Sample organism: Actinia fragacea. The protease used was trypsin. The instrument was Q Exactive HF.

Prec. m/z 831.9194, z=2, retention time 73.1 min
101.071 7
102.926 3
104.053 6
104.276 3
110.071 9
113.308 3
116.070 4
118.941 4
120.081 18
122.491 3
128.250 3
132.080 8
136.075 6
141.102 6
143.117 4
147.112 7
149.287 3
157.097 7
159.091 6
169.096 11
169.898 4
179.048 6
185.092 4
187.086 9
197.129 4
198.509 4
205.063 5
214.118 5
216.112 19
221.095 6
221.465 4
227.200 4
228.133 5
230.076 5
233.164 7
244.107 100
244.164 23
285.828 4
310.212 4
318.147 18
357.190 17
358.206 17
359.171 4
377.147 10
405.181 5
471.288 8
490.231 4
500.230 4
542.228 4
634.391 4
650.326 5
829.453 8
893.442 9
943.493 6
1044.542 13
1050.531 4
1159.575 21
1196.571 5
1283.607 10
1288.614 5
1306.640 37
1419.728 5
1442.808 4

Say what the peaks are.
147.11 (y1 +K); 244.16 (y2 +P); 358.21 (y3 +N); 471.29 (y4 +L); 829.45 (y7 +NML); 943.49 (y8 +N); 1044.54 (y9 +T); 1159.58 (y10 +D); 1306.64 (y11 +F); 1419.73 (y12 +I); 244.11 (b2 +GW); 357.19 (b3 +I); 1288.61 (b11-NH3); 216.11 (a2); 228.13 (LN internal); 359.17 (NML internal); 104.05 (imm M); 120.08 (imm F); 159.09 (imm W)

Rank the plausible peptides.
1) GWIFDTNNMLLNPK - almost certain